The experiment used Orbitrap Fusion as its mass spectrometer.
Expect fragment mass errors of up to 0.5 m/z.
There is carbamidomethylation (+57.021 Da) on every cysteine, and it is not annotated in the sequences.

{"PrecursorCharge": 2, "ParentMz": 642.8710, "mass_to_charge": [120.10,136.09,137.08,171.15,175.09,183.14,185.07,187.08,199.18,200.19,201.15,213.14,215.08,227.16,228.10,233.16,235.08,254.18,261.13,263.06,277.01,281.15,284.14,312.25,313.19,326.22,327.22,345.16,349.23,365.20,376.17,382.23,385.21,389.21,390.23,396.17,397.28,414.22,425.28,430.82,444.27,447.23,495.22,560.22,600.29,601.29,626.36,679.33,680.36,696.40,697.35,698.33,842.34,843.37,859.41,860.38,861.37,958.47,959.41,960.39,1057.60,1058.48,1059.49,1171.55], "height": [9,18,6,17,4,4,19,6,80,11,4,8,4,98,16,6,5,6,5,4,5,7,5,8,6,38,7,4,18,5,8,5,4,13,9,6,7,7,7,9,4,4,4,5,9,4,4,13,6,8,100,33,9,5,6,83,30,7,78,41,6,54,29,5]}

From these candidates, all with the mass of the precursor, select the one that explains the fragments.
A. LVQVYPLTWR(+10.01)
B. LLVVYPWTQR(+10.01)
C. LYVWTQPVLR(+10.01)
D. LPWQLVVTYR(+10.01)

B.

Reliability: very high
Fragment matches:
ion	m/z
Y immonium	136.09
y1+	185.07
a2+	199.18
b2+	227.16
y2+	313.19
b3+	326.22
y5++	349.23
y3-H2O+	396.17
a4+	397.28
y3+	414.22
b4+	425.28
y6++	430.82
y4+	600.29
y4+ iso1	601.29
y5-H2O+	679.33
y5+	697.35
y5+ iso1	698.33
y6-H2O+	842.34
y6+	860.38
y6+ iso1	861.37
y7+	959.41
y7+ iso1	960.39
y8+	1058.48
y8+ iso1	1059.49
y9+	1171.55